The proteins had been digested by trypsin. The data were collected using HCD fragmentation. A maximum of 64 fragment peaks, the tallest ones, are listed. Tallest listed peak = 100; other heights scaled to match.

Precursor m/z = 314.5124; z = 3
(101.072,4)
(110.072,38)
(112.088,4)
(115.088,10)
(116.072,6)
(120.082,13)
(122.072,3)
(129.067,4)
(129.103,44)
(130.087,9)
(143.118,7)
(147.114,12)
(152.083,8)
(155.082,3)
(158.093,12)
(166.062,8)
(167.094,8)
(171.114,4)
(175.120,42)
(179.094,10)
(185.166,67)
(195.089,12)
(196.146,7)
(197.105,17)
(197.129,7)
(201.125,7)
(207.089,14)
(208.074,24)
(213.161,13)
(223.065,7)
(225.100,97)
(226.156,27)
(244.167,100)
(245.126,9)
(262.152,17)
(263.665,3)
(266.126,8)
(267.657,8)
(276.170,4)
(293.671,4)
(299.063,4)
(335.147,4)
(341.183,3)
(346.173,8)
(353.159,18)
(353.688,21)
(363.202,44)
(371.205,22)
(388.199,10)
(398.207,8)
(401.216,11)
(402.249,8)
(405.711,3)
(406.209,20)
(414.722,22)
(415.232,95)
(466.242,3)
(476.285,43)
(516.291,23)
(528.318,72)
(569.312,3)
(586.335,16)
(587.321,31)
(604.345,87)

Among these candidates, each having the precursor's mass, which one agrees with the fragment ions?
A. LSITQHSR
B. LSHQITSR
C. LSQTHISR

Select B (LSHQITSR). Matched b and y ion counts: 5 for A, 9 for B and 5 for C.

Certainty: 0.99
Identified fragments: imm(Q) (101.072); imm(H) (110.072); imm(R-NH3) (112.088); y_1-NH3 (158.093); y_1 (175.120); b_2 (201.125); y_2-NH3 (245.126); y_2 (262.152); y_5-H2O++ (293.671); internal SHQ-H2O (335.147); y_3-NH3 (346.173); internal SHQ (353.159); y_3 (363.202); y_6++ (371.205); y_7-NH3++ (406.209); y_7++ (414.722); b_4 (466.242); y_4 (476.285); y_5-H2O (586.335); y_5-NH3 (587.321); y_5 (604.345)